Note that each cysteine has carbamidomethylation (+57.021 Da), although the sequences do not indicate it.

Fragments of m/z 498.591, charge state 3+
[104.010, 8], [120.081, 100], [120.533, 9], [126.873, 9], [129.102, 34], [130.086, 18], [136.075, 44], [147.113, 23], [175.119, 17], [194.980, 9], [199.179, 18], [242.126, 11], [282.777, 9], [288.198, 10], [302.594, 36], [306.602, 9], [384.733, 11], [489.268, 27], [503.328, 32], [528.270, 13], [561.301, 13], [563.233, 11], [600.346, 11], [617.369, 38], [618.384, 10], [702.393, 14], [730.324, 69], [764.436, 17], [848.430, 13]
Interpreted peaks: 147.11 (y(1)); 503.33 (y(4)); 617.37 (y(5)); 764.44 (y(6)); 528.27 (b(4)); 730.32 (b(6)); 129.10 (y(1)-18); 130.09 (y(1)-17); 600.35 (y(5)-17); 120.08 (F immonium)
Interpretation: ARWNSDFNSLRK
Confidence: highly likely, 90%
Close rivals: n/a
Elemental formula: C65H100N22O19
Explained intensity: 55%
Backbone bonds with an ion: 5 of 11
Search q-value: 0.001
Protein: Uncharacterized protein (ASPBRDRAFT_193969, A0A1L9UUE7)
Residues: 35-46
Measured neutral mass: 1492.751 Da

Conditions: Sample from Aspergillus brasiliensis CBS 101740. Recorded for this sample: strain: CBS 101740; material: conidia; treatment: untreated control; dose: 0 J/cm2. Proteolytic enzyme: trypsin. Instrument | Q Exactive HF.